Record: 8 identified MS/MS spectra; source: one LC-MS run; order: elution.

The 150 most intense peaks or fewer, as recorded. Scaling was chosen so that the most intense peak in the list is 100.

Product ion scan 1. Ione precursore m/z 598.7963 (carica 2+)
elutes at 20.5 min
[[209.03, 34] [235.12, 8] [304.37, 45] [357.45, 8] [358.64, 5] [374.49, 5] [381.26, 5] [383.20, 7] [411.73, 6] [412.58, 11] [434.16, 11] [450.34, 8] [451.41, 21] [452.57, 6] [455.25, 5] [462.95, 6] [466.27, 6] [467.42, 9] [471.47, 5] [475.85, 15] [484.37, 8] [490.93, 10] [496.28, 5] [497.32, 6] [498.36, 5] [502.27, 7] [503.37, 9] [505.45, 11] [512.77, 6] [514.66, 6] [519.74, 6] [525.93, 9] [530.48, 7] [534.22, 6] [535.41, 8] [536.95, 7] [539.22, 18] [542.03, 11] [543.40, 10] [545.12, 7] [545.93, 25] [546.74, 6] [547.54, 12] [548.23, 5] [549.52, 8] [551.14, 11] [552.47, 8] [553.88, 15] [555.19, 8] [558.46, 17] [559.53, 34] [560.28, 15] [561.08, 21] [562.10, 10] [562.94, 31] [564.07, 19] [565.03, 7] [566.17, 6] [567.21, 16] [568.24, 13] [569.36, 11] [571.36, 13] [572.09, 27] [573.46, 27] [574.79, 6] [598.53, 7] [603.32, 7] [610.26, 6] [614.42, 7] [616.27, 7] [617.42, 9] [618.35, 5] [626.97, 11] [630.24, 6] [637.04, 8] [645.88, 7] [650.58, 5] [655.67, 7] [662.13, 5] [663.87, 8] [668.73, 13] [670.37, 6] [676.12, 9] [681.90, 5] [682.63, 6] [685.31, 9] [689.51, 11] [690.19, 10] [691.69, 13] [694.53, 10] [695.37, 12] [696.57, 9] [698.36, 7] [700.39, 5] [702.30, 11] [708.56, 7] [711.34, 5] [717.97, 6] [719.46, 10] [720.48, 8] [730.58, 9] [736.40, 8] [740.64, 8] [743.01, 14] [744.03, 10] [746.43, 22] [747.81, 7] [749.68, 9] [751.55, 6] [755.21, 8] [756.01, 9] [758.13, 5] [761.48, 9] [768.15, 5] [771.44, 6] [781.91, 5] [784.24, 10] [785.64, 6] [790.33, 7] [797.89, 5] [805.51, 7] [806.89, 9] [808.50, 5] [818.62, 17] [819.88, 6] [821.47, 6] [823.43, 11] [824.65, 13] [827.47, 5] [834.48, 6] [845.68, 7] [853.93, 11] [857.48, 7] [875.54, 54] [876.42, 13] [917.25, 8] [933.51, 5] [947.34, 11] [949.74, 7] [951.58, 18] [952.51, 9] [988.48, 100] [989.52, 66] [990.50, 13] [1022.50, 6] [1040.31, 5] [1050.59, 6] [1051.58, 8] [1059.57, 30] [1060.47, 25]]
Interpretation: HALEENEQVK
How sure: very strong, 99%
Alternative assignments: none
Share of listed intensity explained: 30%; Backbone bonds with an ion: 9 of 9; From protein: Integration host factor subunit alpha (ihfA, P0A126)
Fragment assignments:
209.03 → b2
304.37 → b3-H2O
451.41 → b4
452.57 → b4 13C
503.37 → y4
617.42 → y5
618.35 → y5 13C
694.53 → b6
746.43 → y6
823.43 → b7
857.48 → y7-H2O
875.54 → y7
876.42 → y7 13C
933.51 → b8-H2O
951.58 → b8
952.51 → b8 13C
988.48 → y8
989.52 → y8 13C
1050.59 → b9
1059.57 → y9
1060.47 → y9 13C

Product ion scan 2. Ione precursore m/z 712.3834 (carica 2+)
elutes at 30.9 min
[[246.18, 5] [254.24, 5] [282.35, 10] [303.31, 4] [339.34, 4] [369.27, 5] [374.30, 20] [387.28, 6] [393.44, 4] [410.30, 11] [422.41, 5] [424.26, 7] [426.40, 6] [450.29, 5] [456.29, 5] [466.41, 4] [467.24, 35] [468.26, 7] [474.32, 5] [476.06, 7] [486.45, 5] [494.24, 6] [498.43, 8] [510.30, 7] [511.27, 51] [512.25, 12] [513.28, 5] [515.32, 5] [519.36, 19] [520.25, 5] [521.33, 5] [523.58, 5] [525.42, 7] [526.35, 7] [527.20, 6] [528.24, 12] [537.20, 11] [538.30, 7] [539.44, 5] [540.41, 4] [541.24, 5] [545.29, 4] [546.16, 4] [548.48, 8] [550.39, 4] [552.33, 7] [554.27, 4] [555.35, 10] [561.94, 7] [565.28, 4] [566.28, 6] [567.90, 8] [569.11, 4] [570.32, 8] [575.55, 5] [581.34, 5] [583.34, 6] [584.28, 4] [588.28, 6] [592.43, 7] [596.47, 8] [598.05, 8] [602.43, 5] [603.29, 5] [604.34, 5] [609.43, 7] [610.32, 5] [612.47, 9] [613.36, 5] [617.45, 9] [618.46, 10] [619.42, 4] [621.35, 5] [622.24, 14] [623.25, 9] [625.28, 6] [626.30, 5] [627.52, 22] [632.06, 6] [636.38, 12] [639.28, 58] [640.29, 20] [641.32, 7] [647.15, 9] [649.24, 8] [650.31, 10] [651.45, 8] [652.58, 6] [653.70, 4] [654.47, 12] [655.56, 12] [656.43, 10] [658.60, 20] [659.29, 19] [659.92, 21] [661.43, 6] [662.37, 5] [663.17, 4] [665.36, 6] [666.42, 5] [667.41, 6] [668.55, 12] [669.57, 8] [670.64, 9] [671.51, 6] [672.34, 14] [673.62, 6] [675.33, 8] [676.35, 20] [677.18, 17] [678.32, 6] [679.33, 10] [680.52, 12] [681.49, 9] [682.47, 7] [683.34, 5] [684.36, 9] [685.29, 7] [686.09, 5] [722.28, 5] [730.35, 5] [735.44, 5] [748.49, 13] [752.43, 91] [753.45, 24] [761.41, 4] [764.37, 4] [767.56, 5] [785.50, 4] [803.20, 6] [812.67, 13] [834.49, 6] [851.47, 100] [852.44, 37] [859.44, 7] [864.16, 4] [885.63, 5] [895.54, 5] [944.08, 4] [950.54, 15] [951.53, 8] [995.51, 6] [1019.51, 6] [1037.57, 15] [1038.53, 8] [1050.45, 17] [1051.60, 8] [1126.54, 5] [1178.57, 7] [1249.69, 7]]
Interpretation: LGTDSVVIQHGAAR
How sure: very strong, 99%
Alternative assignments: none
Share of listed intensity explained: 41%; Backbone bonds with an ion: 10 of 13; From protein: SPOR domain-containing protein (PP_2449, Q88K43)
Fragment assignments:
246.18 → y2
374.30 → y4
456.29 → b5-H2O
494.24 → y5-NH3
511.27 → y5
512.25 → y5 13C
519.36 → y10 2+
545.29 → a6
555.35 → b6-H2O
621.35 → y6-H2O
622.24 → y6-NH3
627.52 → y12 2+
639.28 → y6
640.29 → y6 13C
672.34 → b7
752.43 → y7
753.45 → y7 13C
785.50 → b8
834.49 → y8-NH3
851.47 → y8
852.44 → y8 13C
895.54 → b9-H2O
950.54 → y9
951.53 → y9 13C
1019.51 → y10-H2O
1037.57 → y10
1038.53 → y10 13C
1050.45 → b10
1051.60 → b10 13C
1178.57 → b12
1249.69 → b13

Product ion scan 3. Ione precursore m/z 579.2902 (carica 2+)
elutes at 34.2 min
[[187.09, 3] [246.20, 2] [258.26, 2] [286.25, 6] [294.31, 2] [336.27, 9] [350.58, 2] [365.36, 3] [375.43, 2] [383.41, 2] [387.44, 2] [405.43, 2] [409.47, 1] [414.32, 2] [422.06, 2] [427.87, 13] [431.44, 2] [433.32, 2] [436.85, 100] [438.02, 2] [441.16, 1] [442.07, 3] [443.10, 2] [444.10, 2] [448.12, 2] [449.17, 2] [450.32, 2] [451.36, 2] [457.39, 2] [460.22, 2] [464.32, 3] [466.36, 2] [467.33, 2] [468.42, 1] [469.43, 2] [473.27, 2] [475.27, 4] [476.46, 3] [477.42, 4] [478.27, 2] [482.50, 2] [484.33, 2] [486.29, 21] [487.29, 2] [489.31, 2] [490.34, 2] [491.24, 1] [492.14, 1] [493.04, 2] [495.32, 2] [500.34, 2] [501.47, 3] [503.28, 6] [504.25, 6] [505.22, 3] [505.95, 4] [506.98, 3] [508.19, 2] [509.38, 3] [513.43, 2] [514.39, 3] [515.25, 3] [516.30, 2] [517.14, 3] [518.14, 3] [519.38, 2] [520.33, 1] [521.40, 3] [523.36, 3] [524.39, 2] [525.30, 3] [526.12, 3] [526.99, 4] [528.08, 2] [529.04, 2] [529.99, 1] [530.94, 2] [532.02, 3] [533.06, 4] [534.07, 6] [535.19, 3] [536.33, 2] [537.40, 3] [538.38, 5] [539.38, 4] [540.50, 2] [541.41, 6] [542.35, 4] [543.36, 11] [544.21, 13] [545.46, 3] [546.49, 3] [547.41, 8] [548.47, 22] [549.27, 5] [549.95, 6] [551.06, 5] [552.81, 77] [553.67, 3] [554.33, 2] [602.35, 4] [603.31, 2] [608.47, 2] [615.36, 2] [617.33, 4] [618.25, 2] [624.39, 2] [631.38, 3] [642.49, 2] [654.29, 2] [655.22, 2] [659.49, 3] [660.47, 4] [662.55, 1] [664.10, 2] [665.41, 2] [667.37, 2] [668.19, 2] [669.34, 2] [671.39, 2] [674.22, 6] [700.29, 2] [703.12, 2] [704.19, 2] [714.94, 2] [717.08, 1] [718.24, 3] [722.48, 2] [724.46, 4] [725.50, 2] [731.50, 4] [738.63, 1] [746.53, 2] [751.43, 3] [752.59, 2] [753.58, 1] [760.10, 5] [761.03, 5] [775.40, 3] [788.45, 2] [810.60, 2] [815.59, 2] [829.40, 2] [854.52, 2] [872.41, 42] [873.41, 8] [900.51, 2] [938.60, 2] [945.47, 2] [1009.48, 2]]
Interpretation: GEVPGTLEEAR
How sure: very strong, 99%
Alternative assignments: none
Share of listed intensity explained: 33%; Backbone bonds with an ion: 6 of 10; From protein: Agglutination protein (tolC, Q88EE6)
Fragment assignments:
187.09 → b2
246.20 → y2
286.25 → b3
427.87 → y8-H2O 2+
436.85 → y8 2+
486.29 → y4-H2O or y9 2+
504.25 → y4
505.22 → y4 13C
523.36 → b6-H2O
541.41 → b6
617.33 → y5
618.25 → y5 13C
775.40 → y7
854.52 → y8-H2O
872.41 → y8
873.41 → y8 13C

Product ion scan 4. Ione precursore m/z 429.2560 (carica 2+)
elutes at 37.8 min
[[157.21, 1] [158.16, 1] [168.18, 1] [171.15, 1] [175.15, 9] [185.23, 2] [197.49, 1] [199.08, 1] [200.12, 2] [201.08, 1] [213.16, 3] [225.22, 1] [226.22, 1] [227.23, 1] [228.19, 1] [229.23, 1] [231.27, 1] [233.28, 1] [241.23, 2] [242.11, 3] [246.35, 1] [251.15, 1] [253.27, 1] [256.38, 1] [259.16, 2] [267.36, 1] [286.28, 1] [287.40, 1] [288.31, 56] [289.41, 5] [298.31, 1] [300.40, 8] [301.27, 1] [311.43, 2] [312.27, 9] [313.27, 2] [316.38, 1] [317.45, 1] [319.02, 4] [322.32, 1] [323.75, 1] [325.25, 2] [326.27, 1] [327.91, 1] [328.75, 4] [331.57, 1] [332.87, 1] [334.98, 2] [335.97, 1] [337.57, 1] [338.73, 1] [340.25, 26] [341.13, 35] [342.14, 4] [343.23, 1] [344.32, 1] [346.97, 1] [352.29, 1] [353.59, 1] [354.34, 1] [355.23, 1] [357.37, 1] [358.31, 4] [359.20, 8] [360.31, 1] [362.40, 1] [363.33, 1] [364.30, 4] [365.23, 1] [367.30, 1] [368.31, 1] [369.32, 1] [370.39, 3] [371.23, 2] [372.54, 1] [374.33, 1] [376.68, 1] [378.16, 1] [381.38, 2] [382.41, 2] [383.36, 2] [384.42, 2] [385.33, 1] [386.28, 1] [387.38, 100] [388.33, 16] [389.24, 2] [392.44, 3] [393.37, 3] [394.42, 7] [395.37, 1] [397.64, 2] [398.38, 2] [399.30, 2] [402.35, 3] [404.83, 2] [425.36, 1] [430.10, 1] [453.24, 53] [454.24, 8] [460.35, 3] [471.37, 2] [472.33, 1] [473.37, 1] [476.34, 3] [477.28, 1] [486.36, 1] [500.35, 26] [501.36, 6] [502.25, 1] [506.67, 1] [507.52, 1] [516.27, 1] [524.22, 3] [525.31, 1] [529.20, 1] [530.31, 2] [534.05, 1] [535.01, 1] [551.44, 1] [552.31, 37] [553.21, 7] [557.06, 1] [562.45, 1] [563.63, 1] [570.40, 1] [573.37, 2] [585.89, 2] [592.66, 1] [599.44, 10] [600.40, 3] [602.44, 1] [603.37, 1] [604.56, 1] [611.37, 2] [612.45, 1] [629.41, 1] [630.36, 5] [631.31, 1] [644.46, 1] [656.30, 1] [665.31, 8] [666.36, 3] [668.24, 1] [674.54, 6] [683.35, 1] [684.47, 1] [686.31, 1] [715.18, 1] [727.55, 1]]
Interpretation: EEVIVIR
How sure: very strong, 99%
Alternative assignments: none
Share of listed intensity explained: 60%; Backbone bonds with an ion: 5 of 6; From protein: OmpA family protein (PP_1121, Q88NT3)
Fragment assignments:
175.15 → y1
241.23 → b2-H2O
259.16 → b2
288.31 → y2
340.25 → b3-H2O
358.31 → b3
370.39 → y3-NH3
387.38 → y3
388.33 → y3 13C
453.24 → b4-H2O
454.24 → b4-H2O 13C
471.37 → b4
500.35 → y4
501.36 → y4 13C
552.31 → b5-H2O
553.21 → b5-H2O 13C
599.44 → y5
600.40 → y5 13C
665.31 → b6-H2O
666.36 → b6-H2O 13C

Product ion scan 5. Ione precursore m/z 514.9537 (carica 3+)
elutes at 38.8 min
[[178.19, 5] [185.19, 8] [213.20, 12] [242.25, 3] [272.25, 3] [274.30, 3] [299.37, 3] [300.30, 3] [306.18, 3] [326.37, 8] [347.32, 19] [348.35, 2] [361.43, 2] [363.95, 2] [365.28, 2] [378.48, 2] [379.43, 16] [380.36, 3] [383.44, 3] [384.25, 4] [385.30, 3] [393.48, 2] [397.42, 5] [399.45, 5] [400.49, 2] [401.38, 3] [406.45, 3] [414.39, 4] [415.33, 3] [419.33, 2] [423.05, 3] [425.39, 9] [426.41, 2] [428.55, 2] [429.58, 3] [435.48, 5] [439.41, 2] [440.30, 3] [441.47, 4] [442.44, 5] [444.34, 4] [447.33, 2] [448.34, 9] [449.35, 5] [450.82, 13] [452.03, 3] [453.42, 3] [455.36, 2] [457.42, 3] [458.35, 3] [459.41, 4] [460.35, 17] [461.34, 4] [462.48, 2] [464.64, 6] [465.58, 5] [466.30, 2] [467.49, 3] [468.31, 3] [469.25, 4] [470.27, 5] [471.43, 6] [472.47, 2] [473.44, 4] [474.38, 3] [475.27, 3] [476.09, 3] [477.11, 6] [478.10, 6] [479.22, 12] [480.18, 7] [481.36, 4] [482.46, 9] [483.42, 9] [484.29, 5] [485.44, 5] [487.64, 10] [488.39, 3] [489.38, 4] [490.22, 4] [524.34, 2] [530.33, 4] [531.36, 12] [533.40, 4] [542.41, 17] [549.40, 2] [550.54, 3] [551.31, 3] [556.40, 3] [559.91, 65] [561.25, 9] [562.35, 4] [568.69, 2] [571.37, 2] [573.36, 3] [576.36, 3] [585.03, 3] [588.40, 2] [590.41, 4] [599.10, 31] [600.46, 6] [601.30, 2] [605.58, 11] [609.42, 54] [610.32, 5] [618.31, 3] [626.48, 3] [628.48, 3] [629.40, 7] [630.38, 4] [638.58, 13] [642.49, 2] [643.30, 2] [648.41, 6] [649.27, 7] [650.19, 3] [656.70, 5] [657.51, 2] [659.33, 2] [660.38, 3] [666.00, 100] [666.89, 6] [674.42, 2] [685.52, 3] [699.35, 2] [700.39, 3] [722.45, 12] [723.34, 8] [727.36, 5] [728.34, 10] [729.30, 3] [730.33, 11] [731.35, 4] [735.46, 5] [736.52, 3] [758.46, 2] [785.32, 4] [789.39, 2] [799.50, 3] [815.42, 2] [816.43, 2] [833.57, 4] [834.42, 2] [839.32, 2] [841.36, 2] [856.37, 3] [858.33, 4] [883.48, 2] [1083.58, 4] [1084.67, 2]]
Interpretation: VLLVGSGKEEALGDR
How sure: very strong, 99%
Alternative assignments: none
Share of listed intensity explained: 42%; Backbone bonds with an ion: 11 of 14; From protein: Probable cytosol aminopeptidase (pepA, Q88P73)
Fragment assignments:
213.20 → b2
326.37 → b3
347.32 → y3
425.39 → b4
426.41 → b4 13C
460.35 → y4
461.34 → y4 13C
482.46 → b5
487.64 → y9 2+
531.36 → y5
542.41 → b11 2+
559.91 → y11 2+
599.10 → b12 2+
609.42 → y12 2+
626.48 → b7
660.38 → y6
666.00 → y13 2+
722.45 → y14 2+

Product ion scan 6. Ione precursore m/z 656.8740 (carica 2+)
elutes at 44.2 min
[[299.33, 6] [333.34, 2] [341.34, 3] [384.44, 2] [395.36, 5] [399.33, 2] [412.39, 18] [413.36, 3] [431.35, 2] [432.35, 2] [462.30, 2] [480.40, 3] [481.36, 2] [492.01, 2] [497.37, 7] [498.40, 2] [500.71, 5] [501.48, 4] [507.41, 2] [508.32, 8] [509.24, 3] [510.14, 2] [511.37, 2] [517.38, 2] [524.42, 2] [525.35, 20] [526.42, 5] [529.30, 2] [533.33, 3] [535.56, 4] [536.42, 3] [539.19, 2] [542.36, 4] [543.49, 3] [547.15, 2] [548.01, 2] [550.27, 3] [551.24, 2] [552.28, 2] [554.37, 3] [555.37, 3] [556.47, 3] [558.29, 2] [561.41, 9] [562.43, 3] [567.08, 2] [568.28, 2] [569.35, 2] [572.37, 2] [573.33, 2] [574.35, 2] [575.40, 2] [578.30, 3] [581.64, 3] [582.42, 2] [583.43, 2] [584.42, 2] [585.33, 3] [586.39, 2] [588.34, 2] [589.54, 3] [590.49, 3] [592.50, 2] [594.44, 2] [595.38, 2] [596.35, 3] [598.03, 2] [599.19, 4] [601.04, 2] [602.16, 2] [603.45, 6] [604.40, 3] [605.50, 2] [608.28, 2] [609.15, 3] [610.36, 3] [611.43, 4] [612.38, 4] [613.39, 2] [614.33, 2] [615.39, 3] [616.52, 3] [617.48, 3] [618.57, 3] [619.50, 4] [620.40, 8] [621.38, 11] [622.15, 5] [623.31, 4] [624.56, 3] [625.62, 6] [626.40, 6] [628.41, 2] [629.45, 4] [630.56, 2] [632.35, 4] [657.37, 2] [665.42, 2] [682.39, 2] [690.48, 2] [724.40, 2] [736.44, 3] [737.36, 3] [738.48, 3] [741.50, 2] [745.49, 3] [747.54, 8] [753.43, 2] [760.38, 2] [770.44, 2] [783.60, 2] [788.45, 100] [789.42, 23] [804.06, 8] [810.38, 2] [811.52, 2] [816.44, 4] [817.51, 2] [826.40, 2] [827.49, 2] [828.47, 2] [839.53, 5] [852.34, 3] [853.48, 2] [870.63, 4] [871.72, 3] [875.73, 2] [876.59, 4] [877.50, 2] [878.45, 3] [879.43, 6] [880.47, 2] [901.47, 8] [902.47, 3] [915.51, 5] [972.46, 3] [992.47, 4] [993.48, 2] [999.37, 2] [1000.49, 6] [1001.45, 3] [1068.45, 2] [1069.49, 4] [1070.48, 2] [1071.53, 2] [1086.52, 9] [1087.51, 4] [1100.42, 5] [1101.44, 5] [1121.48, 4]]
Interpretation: LINALPASADISK
How sure: very strong, 99%
Alternative assignments: none
Share of listed intensity explained: 36%; Backbone bonds with an ion: 5 of 12; From protein: Arginine--tRNA ligase (argS, Q88CU1)
Fragment assignments:
412.39 → b4
413.36 → b4 13C
497.37 → a5
507.41 → b5-H2O
508.32 → b5-NH3
509.24 → b5-NH3 13C
525.35 → b5
526.42 → b5 13C
533.33 → y5
620.40 → y6
788.45 → y8
789.42 → y8 13C
901.47 → y9
902.47 → y9 13C
1086.52 → y11
1087.51 → y11 13C

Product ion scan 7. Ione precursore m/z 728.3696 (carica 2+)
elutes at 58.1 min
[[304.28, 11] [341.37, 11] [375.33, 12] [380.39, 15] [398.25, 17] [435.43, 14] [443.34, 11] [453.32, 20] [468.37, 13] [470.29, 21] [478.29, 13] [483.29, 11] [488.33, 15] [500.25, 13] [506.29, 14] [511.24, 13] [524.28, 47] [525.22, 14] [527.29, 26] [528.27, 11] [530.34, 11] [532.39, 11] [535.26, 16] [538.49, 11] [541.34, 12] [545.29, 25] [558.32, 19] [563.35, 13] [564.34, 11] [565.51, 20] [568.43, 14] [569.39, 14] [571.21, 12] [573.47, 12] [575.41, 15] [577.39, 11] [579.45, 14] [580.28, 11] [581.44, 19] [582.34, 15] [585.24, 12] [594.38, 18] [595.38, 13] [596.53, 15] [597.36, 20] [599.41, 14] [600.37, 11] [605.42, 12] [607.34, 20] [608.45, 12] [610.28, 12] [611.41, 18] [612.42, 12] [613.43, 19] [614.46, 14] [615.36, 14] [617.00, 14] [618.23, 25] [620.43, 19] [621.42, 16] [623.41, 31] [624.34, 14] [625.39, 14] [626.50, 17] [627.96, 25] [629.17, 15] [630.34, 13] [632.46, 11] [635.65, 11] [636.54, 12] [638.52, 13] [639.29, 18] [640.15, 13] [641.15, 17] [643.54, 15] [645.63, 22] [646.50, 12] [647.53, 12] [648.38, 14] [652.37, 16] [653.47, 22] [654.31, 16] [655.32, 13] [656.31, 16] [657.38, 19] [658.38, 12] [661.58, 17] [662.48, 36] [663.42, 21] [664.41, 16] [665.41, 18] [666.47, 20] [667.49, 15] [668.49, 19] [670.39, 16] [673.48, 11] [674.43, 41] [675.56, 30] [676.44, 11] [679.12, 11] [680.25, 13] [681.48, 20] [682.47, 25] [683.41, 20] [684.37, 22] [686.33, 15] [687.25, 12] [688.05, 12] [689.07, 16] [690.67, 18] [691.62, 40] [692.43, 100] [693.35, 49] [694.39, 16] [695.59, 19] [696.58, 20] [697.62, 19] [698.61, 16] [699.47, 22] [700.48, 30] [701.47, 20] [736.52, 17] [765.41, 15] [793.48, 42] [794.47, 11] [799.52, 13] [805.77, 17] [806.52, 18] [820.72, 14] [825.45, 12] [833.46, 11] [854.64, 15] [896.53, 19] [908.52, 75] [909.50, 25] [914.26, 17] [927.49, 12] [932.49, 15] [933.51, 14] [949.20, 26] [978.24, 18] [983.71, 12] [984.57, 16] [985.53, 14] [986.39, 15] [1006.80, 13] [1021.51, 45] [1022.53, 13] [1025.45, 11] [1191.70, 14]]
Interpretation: YTGLIDGLVAYDR
How sure: strong, 90%
Alternative assignments: none
Share of listed intensity explained: 15%; Backbone bonds with an ion: 8 of 12; From protein: Alpha-1,4 glucan phosphorylase (glgP, Q88CY8)
Fragment assignments:
453.32 → y3
524.28 → y4
525.22 → y4 13C
530.34 → b5-H2O
623.41 → y5
624.34 → y5 13C
736.52 → y6
793.48 → y7
794.47 → y7 13C
833.46 → b8
908.52 → y8
909.50 → y8 13C
932.49 → b9
1021.51 → y9
1022.53 → y9 13C
1191.70 → y11

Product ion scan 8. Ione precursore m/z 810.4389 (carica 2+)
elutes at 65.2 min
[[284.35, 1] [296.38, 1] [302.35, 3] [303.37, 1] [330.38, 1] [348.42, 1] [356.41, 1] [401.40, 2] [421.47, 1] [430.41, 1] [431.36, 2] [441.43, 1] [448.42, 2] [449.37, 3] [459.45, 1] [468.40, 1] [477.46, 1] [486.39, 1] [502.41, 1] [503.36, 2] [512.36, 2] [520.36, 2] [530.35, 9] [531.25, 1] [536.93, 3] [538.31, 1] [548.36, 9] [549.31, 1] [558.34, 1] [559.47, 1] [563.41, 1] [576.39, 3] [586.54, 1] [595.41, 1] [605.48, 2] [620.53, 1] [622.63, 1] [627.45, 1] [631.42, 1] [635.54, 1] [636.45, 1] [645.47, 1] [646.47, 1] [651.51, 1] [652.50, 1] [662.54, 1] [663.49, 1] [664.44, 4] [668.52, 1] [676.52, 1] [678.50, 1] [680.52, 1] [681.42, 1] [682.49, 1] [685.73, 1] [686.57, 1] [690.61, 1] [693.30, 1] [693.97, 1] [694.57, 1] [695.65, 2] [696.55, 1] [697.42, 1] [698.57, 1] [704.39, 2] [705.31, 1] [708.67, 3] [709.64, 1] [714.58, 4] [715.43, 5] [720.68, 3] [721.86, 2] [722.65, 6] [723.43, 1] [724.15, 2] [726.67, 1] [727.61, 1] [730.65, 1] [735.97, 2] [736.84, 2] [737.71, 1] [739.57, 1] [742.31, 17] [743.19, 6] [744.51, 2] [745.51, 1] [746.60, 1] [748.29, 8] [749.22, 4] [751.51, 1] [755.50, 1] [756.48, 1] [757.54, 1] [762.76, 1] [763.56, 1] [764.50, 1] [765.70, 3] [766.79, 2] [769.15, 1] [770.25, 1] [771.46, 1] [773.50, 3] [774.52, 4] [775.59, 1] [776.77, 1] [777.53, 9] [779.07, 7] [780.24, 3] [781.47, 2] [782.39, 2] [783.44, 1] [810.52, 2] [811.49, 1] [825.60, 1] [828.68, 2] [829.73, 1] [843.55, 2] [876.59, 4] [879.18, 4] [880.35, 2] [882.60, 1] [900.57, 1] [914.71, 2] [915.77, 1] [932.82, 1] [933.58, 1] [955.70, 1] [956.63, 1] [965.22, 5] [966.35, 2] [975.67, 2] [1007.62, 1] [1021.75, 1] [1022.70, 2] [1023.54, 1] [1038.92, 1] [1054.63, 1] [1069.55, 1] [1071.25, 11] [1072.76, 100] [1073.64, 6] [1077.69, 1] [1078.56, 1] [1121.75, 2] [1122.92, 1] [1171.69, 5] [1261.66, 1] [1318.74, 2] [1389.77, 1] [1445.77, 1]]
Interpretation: TEAFVPVVGDGFLLR
How sure: very strong, 99%
Alternative assignments: none
Share of listed intensity explained: 42%; Backbone bonds with an ion: 7 of 14; From protein: Ecotin (eco, Q88IC7)
Fragment assignments:
302.35 → b3
449.37 → b4
520.36 → a5
530.35 → b5-H2O or y4-H2O
536.93 → y10 2+
548.36 → b5 or y4
695.65 → y13 2+
720.68 → y6
744.51 → b7
745.51 → b7 13C
777.53 → y7
843.55 → b8
876.59 → y8
1072.76 → y10
1073.64 → y10 13C
1171.69 → y11

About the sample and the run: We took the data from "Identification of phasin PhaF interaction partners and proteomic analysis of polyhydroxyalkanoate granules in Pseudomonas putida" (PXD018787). Sample from Pseudomonas putida KT2440. Sample conditions: strain: KT2440; material: PHA granules; medium: M63 nitrogen-limited minimal medium with 15 mM sodium octanoate; time: 24 hours; extract: sucrose gradient granule isolation. For digestion, trypsin was used. The fragmentation method was CID, and the measurements were made on LTQ Orbitrap Velos. Fragment tolerance: 0.5 m/z.